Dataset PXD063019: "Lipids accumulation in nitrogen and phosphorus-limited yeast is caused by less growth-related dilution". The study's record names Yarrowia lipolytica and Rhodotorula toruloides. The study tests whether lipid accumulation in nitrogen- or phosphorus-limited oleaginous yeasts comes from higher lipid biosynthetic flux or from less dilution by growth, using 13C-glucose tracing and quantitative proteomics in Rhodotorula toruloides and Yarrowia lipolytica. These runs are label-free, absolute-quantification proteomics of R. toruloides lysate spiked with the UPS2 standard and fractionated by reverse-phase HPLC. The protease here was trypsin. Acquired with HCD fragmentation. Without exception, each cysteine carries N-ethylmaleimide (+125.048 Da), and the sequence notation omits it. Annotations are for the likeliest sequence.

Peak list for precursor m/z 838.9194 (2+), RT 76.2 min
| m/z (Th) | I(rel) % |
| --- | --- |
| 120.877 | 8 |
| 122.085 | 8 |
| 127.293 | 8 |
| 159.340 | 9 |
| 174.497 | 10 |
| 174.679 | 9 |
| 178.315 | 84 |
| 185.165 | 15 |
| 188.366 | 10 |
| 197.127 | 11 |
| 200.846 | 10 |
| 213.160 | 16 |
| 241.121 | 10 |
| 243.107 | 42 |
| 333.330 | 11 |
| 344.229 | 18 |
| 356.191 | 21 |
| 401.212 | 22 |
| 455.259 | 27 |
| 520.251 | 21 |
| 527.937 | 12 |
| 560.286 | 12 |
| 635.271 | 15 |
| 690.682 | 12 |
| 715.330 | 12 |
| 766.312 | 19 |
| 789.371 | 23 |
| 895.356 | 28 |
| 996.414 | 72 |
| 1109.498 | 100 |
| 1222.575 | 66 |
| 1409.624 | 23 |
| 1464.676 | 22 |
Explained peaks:
y5+: 520.25
y6+: 635.27
y7+: 766.31
y8+: 895.36
y9+: 996.41
y10+: 1109.50
y11+: 1222.58
y13+: 1464.68
b2+: 213.16
b4+: 455.26
a2+: 185.17
NQ internal: 243.11
LNQ internal: 356.19
Assignment: VLNQILTEMDGMNAK
Reliability: firm, 99%
Chemical formula: C70H121N19O24S2
Error: -1.8 ppm
Share of listed intensity explained: 59%
Bond coverage: 8 of 14
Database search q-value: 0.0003
Order not fixed by the main ion series: V1-L2, N3-Q4, G11-K15